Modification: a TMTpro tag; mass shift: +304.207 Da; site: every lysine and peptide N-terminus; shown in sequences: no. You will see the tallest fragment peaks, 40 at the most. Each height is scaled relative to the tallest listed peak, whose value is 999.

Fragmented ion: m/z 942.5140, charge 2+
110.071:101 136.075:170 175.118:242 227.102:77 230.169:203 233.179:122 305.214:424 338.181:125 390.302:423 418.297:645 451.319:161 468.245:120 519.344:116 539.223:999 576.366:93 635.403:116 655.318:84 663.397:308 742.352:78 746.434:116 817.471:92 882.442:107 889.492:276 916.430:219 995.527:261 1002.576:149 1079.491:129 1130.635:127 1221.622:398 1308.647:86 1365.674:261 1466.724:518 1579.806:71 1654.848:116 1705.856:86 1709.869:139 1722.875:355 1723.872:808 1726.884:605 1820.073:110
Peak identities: 539.223 = y3-NH3 | 418.297 = b1 | 1466.724 = y12 | 305.214 = tag ion | 390.302 = a1 | 1221.622 = y9 | 663.397 = b4 | 889.492 = b6 | 995.527 = y7 | 1365.674 = y11 | 175.118 = y1 | 136.075 = immonium Y | 1002.576 = b7 | 1130.635 = b8 | 338.181 = y2 | 468.245 = internal-PEIQ | 635.403 = a4 | 519.344 = b2 | 882.442 = y6 | 576.366 = b3 | 1308.647 = y10 | 655.318 = y4 | 227.102 = internal-PE
Best candidate: ITGSPEIQVVW[Dioxidation]YR
Reliability: good, 90%
Modified residues: dioxidation on W11
Molecular formula: C80[13C]7H135N19[15N]2O25
Monoisotopic mass: 1883.0114 Da
Matched intensity: 64%
Backbone bonds with an ion: 10 of 12
Protein match: Titin (Ttn, A2ASS6)
Species: Mus musculus
Measured neutral mass: 1883.013 Da
Order not shown by the fragments: P5-E6, V10-W11

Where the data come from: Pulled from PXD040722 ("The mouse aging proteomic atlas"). The sample was prepared from Mus musculus. Recorded for this sample: strain: C57BL/6J; genotype: wild type; mixed in run: ages 6, 15, 24 and 30 months. Protein digestion was performed with trypsin. The spectra were recorded on Orbitrap Fusion Lumos.